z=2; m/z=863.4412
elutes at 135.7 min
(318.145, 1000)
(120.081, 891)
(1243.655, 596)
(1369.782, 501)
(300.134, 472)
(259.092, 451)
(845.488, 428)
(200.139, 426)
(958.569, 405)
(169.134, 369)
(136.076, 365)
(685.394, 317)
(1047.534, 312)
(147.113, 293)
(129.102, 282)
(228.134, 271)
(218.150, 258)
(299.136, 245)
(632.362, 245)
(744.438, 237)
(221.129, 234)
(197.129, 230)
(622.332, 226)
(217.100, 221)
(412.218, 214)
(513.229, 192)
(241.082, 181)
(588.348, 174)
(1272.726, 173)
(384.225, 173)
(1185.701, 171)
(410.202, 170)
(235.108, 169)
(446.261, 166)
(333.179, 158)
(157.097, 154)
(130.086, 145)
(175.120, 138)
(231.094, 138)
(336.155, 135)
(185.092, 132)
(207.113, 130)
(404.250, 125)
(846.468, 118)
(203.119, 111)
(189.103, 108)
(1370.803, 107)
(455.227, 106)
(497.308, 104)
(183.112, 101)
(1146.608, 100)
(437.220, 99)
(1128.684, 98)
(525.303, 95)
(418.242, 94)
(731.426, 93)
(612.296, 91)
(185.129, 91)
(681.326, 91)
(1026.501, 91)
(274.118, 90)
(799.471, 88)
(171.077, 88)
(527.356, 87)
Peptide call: FSTFPVSNDVSVLDAK (0.99)
Mods: none; Share of listed intensity explained: 43%; Backbone bonds with an ion: 11 of 15; From protein: EGF-like domain-containing protein (kola-3, H2KYC9); Residues whose order the peaks leave open: F1-S2, S7-D9, S11-V12
Explained peaks:
- 147.11: y1
- 218.15: y2
- 333.18: y3
- 446.26: y4
- 632.36: y6
- 731.43: y7
- 1047.53: y10
- 1146.61: y11
- 1243.66: y12
- 622.33: y12++
- 235.11: b2
- 336.16: b3
- 129.10: y1-H2O
- 130.09: y1-NH3
- 200.14: y2-H2O
- 217.10: b2-H2O
- 318.15: b3-H2O
- 207.11: a2
- 513.23: internal PVSND
- 612.30: internal PVSNDV
- 120.08: imm F
Probable second peptide in the scan: EEVPSGGILTGVGIVSGR/2 at m/z 863.97, with y1 175.12, b2 259.09, y4 418.24, y6 588.35, y8 744.44, y9 845.49, y10 958.57, y13 1185.70, y14 1272.73, y15 1369.78

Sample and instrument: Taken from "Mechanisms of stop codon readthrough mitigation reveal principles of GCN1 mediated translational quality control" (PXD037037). Organisms in this study: Caenorhabditis elegans and Homo sapiens. Proteins were proteolysed with trypsin. The mass spectrometer used was Q Exactive HF, with HCD as the fragmentation method.